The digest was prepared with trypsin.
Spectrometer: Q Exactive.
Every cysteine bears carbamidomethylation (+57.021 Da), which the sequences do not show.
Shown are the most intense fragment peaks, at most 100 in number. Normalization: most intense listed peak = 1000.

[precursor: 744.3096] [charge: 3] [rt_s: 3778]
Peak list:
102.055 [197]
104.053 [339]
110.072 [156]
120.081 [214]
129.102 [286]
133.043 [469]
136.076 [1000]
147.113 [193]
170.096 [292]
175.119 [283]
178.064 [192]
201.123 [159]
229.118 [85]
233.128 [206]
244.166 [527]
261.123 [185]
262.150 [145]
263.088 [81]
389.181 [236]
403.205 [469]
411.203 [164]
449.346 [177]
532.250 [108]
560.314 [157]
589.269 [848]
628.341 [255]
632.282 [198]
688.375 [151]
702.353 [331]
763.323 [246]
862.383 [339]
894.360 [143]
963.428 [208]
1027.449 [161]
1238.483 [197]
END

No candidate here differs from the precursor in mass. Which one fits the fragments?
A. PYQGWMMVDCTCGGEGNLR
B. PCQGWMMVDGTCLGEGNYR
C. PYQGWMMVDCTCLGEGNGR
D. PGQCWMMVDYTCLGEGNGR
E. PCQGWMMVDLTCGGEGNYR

Choose C, PYQGWMMVDCTCLGEGNGR. b and y ions with a match: 10 for A, 1 for B, 13 for C, 7 for D and 1 for E.

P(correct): 99%
Peak labels: Imm-E at 102.055; Imm-M at 104.053; Imm-C(cam) at 133.043; Imm-Y at 136.076; y1 at 175.119; a2 at 233.128; b2 at 261.123; int(MM) at 263.088; b3 at 389.181; y4 at 403.205; y5 at 532.250; y6 at 589.269; b5 at 632.282; y7 at 702.353; b6 at 763.323; y8 at 862.383; b7 at 894.360; y9 at 963.428; y11 at 1238.483